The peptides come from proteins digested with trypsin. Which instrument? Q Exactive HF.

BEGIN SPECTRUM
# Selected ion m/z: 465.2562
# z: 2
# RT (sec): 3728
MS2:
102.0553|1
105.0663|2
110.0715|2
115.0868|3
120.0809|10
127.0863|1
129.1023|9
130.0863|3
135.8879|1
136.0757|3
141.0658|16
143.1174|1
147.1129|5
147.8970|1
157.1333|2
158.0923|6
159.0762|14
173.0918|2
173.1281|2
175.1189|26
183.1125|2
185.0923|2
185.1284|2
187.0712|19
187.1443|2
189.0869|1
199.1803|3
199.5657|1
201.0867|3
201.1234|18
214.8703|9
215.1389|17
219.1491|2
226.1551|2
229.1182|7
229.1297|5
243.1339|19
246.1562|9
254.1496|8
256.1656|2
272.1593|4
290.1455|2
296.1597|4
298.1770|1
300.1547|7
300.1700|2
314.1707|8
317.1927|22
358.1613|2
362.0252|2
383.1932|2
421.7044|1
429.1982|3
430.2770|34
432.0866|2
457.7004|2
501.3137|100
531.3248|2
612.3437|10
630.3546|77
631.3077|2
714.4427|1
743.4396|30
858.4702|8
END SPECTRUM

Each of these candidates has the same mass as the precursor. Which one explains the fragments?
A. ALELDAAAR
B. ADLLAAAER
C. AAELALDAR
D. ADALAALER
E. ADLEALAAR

E. Matches among the b and y ions: 6 for A, 6 for B, 3 for C, 4 for D and 11 for E.

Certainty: 99%
Peak identities:
y5	501.3137
y6	630.3546
y4	430.2770
y7	743.4396
y1	175.1189
y3	317.1927
LE internal	243.1339
b2	187.0712
DL-28 internal	201.1234
LE-28 internal	215.1389
a2	159.0762
y6-18	612.3437
y2	246.1562
y8	858.4702
LEA internal	314.1707
b3	300.1547
DL internal	229.1182
y1-17	158.0923
y2-17	229.1297
a3	272.1593
LEA-18 internal	296.1597
b4	429.1982
EA internal	201.0867
DLE internal	358.1613
ALA internal	256.1656
AL-28 internal	157.1333
EA-28 internal	173.0918
y3-17	300.1700
AL internal	185.1284
immonium E	102.0553